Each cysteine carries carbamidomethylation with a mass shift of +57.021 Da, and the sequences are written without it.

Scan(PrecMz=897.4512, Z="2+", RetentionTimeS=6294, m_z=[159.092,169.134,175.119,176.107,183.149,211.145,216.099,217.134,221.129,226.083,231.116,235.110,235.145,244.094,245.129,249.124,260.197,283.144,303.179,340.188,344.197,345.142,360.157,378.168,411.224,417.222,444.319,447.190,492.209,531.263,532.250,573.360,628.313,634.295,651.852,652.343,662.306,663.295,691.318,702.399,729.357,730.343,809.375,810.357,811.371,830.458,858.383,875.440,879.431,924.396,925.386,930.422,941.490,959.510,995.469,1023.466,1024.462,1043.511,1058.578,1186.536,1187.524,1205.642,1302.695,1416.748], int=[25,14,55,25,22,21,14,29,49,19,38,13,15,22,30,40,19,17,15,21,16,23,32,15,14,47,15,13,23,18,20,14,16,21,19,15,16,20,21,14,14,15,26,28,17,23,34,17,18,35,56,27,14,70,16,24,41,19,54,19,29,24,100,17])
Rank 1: FTENPFVEQEEALLK
Confidence: almost certain
Could also be: none close
Molecular formula: C82H124N18O27; Calculated mass: 1792.8883 Da; Precursor error: -0.3 ppm; Explained intensity: 39%; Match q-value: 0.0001; Species: Bombyx mori; Order not fixed by the main ion series: F1-T2, A12-L13, L14-K15
Interpreted peaks:
260.197,y2
444.319,y4
573.360,y5
702.399,y6
830.458,y7
959.510,y8
1058.578,y9
1205.642,y10
1302.695,y11
651.852,y11^2
1416.748,y12
249.124,b2
378.168,b3
492.209,b4
941.490,y8-H2O
231.116,b2-H2O
360.157,b3-H2O
221.129,a2
344.197,int(PFV)
345.142,int(TEN)
730.343,int(PFVEQE)

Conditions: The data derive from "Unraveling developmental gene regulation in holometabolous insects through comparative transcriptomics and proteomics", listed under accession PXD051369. Source species: Bombyx mori. The proteins were cleaved with trypsin. Acquired on Orbitrap Exploris 480 with HCD.